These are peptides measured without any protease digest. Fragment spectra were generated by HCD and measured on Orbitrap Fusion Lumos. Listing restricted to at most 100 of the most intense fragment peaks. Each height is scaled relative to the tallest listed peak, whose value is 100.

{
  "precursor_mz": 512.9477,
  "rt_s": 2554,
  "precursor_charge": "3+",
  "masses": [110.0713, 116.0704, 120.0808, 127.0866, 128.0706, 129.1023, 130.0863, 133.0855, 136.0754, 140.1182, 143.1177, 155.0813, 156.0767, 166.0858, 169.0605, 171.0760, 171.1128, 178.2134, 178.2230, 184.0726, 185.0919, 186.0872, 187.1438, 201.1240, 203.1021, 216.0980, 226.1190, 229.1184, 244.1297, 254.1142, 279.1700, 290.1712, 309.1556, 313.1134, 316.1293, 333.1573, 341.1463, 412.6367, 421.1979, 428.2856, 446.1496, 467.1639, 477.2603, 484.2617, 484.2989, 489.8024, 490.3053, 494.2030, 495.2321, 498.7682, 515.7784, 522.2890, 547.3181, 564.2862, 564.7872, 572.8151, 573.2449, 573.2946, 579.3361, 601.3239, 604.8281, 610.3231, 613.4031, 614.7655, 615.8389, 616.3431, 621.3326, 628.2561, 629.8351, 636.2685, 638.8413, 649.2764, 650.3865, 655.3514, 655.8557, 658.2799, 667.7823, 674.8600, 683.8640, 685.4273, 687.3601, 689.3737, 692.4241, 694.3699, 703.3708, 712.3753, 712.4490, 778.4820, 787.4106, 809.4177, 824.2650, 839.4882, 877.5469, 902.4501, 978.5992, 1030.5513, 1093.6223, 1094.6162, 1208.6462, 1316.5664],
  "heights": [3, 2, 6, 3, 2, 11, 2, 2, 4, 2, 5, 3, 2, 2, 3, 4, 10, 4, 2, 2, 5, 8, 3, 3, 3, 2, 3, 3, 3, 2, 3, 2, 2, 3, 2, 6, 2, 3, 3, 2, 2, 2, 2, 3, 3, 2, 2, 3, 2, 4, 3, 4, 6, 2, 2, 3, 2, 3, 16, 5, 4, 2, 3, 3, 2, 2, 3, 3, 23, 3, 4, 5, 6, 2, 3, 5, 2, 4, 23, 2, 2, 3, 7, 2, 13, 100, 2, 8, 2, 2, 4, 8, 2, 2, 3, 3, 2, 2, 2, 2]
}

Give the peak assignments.
y1 +F = 166.0858 | y2 +L = 279.1700 | y4 +KD = 522.2890 | y5 +K = 650.3865 | y6 +K = 778.4820 | y7 +V = 877.5469 | y8 +T = 978.5992 | y8++ = 489.8024 | y9 +D = 1093.6223 | y9++ = 547.3181 | y10 +D = 1208.6462 | y10++ = 604.8281 | y11++ +T = 655.3514 | y12++ +G = 683.8640 | y13++ +G = 712.3753 | b2 +LG = 171.1128 | b12++ = 629.8351 | y12-H2O++ = 674.8600 | y13-H2O++ = 703.3708 | a2 = 143.1177 | int TV = 201.1240 | int GGT = 216.0980 | int DL = 229.1184 | int KD = 244.1297 | Imm-F = 120.0808 | y8++ isotope = 490.3053 | y11++ isotope = 655.8557 | y9 isotope = 1094.6162

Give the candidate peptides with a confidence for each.
1. LGGTDDTVKKKDLF: almost certain

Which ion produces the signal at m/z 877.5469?
You are looking at y7 at m/z 877.5469, which corresponds to the last 7 residues (VKKKDLF), charge 1+.

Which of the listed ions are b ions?
b2 and b12.

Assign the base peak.
Ion: y13++. m/z: 712.3753. Corresponds to the last 13 residues (GGTDDTVKKKDLF), charge 2+.